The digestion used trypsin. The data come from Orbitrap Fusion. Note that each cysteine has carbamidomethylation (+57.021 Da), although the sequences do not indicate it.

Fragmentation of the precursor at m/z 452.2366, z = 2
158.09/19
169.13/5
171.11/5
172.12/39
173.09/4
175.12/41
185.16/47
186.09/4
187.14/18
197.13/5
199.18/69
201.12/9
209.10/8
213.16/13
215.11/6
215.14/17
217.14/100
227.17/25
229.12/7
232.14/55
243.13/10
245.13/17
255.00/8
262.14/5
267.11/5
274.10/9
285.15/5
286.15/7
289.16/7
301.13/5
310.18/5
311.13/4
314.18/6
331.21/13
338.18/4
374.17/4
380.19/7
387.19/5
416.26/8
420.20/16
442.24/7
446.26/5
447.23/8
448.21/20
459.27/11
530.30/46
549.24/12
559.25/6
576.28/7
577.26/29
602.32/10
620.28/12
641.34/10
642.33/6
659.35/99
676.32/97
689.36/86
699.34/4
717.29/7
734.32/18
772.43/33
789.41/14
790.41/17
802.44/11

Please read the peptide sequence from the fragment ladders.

Since the precursor at m/z 452.2366 has charge 2+, its neutral mass is 902.459 Da.

Reading the y ions from the C-terminus, with water plus a proton (19.018) as the start:
y1 175.12: +156.10 = R
y? 331.21: +156.09 = possibly R, or G + V (order not shown)
y? 459.27: +128.06 = Q
y? 530.30: +71.03 = A
y? 659.35: +129.05 = E
y? 772.43: +113.08 = L/I
MH+ - last y ion: 131.04 = M

Start at 1.007 (a proton) and follow the b series from the N-terminus:
b2 245.13: +244.12 = possibly F + P, or L/I + M (order not shown)
b3 374.17: +129.04 = E

Sequence with mass gaps: MLEAQ<156.09>R. L stands for leucine or isoleucine, which have the same mass.

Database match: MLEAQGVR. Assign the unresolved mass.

156.09 = GV (calculated 156.090)
The peptide's calculated mass is 902.464 Da.

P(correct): 90%
Annotated peaks:
a(2): 217.14
y(6): 659.35
y(5): 530.30
y(1): 175.12
y(7): 772.43
y(1)-NH3: 158.09
b(2): 245.13
y(3): 331.21
y(4): 459.27
y(6)-H2O: 641.34
y(4)-NH3: 442.24
y(3)-NH3: 314.18
b(3): 374.17
Further peaks fit a co-eluting peptide: GLNAEMGGR [z=2] - b(2) 171.11, y(2) 232.14, b(3) 285.15, y(3) 289.16, y(4) 420.20, y(5) 549.24, y(6) 620.28, y(7) 734.32